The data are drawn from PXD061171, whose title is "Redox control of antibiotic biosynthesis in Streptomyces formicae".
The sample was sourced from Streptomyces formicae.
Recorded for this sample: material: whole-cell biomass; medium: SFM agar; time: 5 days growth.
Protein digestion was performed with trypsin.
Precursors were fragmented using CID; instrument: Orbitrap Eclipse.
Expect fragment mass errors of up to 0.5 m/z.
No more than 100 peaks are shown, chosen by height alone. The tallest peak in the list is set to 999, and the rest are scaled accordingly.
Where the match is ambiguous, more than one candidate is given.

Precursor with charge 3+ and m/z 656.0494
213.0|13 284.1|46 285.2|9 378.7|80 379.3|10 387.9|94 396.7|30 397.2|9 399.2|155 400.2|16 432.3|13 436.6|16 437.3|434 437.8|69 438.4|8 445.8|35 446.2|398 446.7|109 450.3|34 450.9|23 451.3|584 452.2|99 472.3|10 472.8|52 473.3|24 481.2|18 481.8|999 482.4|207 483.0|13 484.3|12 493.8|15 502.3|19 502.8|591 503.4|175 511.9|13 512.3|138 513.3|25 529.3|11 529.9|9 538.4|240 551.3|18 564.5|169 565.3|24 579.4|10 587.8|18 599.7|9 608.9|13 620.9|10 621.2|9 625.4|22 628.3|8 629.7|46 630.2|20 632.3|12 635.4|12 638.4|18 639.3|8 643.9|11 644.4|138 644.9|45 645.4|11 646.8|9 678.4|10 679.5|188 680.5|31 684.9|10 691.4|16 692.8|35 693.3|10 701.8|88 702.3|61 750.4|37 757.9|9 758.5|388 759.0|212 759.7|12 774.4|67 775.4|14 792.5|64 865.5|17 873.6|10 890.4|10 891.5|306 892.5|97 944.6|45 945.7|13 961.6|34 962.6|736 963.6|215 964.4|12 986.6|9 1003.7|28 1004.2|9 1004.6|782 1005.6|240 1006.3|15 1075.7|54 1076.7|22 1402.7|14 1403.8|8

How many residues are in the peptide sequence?
It contains 13 residues.

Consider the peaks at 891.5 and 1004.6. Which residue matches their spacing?
That is a gap of 113.1, so it matches leucine or isoleucine (L/I) (residue mass 113.1).

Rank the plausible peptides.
{"(tmtpro)-DIGTTVLPDADLK(tmtpro)": "99%"}

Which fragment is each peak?
  396.7 b5²⁺
  437.3 b6-H2O²⁺
  446.2 b6²⁺
  451.3 y1
  452.2 y1 iso1
  472.8 y6-H2O²⁺
  481.8 y6²⁺
  502.8 b7²⁺
  538.4 y7²⁺
  564.5 y2
  565.3 y2 iso1
  644.4 b10²⁺
  679.5 y3
  680.5 y3 iso1
  692.8 b11-H2O²⁺
  701.8 b11²⁺
  750.4 y4
  758.5 b12²⁺
  792.5 b5
  891.5 b6
  892.5 b6 iso1
  944.6 y6-H2O
  945.7 y6-H2O iso1
  962.6 y6
  963.6 y6 iso1
  1004.6 b7
  1005.6 b7 iso1
  1075.7 y7
  1076.7 y7 iso1

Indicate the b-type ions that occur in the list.
b5, b6, b7, b10, b11 and b12.

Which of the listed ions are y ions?
y1, y2, y3, y4, y6 and y7.

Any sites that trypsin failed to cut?
None.

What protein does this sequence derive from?
Cytidylate kinase (cmk, A0A291Q5A8), residues 140 to 152.